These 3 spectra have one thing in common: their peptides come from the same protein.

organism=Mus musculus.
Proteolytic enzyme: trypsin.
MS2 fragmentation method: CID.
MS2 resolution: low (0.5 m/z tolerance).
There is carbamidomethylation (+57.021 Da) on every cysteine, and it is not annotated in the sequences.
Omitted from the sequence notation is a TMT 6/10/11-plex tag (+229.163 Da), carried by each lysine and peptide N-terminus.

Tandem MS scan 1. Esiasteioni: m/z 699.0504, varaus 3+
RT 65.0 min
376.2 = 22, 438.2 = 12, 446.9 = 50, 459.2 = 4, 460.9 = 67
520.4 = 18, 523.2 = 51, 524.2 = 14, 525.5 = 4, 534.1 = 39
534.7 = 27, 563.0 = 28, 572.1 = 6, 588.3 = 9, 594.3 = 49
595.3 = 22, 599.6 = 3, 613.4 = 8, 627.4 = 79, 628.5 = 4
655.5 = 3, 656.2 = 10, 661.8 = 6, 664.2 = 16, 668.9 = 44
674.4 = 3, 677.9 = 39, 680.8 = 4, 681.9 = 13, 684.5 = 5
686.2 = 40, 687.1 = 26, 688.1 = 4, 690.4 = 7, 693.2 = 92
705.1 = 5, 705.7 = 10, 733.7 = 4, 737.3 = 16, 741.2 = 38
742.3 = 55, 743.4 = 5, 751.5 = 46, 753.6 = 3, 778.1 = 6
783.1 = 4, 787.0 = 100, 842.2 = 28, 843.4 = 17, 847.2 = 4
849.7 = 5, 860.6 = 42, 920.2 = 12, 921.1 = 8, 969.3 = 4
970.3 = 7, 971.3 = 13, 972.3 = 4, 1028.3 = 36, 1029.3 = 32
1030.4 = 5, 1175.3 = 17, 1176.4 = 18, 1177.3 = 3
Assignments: 376.2 (y1); 438.2 (y9^3); 459.2 (b2); 460.9 (b6^2); 523.2 (y2); 524.2 (y2 13C); 534.1 (b7^2); 563.0 (b8^2); 572.1 (b3); 588.3 (y8^2); 594.3 (y3); 595.3 (y3 13C); 627.4 (b9^2); 677.9 (b10^2); 686.2 (b4); 693.2 (prec-H2O^3); 705.7 (y10^2); 741.2 (y4); 742.3 (b11-H2O^2); 751.5 (b11^2); 783.1 (b5); 787.0 (b12^2); 842.2 (y5); 843.4 (y5 13C); 860.6 (b13^2); 920.2 (b6); 921.1 (b6 13C); 971.3 (y6); 972.3 (y6 13C); 1028.3 (y7); 1175.3 (y8)
Likeliest peptide: QTLNPHFGETFAFK 0.99

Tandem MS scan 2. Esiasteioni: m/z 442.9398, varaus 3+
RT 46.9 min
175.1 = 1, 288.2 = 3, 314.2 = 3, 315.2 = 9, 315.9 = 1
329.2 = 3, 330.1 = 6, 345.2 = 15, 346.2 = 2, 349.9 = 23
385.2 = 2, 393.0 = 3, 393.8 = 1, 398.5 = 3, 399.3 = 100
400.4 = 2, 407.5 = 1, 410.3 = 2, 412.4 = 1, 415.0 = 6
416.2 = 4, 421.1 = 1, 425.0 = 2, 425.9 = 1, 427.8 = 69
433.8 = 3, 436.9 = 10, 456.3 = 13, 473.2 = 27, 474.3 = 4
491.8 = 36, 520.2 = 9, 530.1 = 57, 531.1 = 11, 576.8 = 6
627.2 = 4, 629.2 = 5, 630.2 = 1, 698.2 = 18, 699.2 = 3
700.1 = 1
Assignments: 288.2 (y2); 315.2 (y7^2); 329.2 (b1); 345.2 (y3); 349.9 (b6^2); 399.3 (b7^2); 427.8 (b8^2); 436.9 (prec-H2O^3); 456.3 (b9^2); 473.2 (y5); 474.3 (y5 13C); 491.8 (b10^2); 520.2 (b11^2); 530.1 (y6); 531.1 (y6 13C); 576.8 (b12^2); 627.2 (b5); 629.2 (y7); 630.2 (y7 13C); 698.2 (b6); 699.2 (b6 13C)
Likeliest peptide: VAVGAAVGGAGLR 0.99

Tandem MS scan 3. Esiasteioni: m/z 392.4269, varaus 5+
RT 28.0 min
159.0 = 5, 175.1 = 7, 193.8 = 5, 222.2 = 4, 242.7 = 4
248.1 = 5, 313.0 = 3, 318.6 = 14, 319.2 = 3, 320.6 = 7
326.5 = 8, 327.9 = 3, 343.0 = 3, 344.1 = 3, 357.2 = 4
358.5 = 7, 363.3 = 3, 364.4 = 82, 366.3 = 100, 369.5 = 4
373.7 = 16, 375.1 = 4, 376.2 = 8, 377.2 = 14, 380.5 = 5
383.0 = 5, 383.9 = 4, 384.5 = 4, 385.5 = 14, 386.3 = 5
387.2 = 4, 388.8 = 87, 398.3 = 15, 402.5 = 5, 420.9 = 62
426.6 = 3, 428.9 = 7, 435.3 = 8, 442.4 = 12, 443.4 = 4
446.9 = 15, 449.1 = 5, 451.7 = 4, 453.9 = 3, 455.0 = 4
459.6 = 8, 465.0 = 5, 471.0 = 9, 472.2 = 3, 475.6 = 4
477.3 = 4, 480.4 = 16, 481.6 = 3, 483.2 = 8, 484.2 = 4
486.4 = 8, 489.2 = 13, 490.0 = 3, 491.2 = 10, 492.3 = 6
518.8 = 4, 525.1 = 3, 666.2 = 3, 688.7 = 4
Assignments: 159.0 (Imm-W); 175.1 (y1); 373.7 (b7^3); 377.2 (y6^2); 386.3 (b1); 398.3 (b5^2); 420.9 (y7^2); 480.4 (y8-H2O^2); 489.2 (y8^2); 491.2 (b6^2)
Likeliest peptide: RPIAQWHSLRPPDR 0.99

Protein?
Synaptotagmin-5 (Syt5, Q9R0N5).

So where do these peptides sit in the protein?
QTLNPHFGETFAFK (167-180), VAVGAAVGGAGLR (343-355), RPIAQWHSLRPPDR (366-379).

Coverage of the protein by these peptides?
The peptides include 41 of the 386 residues of the protein (11%).